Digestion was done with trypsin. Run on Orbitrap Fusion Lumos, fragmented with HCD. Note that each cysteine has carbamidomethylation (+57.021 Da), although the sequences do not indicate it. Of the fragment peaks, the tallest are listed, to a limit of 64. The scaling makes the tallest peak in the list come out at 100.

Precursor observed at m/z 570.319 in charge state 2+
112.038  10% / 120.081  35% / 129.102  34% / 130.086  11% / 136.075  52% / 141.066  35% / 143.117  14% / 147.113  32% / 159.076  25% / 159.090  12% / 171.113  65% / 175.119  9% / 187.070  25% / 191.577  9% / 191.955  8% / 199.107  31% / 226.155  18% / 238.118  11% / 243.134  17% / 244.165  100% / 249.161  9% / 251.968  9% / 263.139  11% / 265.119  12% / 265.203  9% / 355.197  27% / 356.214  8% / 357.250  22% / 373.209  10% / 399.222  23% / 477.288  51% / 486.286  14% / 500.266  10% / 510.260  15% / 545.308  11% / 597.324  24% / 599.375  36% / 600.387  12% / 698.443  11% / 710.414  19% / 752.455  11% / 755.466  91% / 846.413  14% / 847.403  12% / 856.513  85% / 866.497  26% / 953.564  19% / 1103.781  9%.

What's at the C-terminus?
That is lysine (K).

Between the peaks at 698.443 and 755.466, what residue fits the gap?
The gap amounts to 57.023; the matching residue is glycine (G) at residue mass 57.021.

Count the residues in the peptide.
Length: 11 residues.

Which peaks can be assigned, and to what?
129.10 -> y1-18; 130.09 -> y1-17; 147.11 -> y1; 159.08 -> a2; 171.11 -> internal-PT-28; 187.07 -> b2; 199.11 -> internal-PT; 226.16 -> y2-18; 243.13 -> internal-LE; 244.17 -> y2; 355.20 -> internal-PTGV; 357.25 -> y3; 399.22 -> internal-GVLE; 477.29 -> y9^2; 597.32 -> internal-PTGVLE; 599.38 -> y5; 698.44 -> y6; 755.47 -> y7; 856.51 -> y8; 953.56 -> y9

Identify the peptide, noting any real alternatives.
ADPTGVLELPK (99%)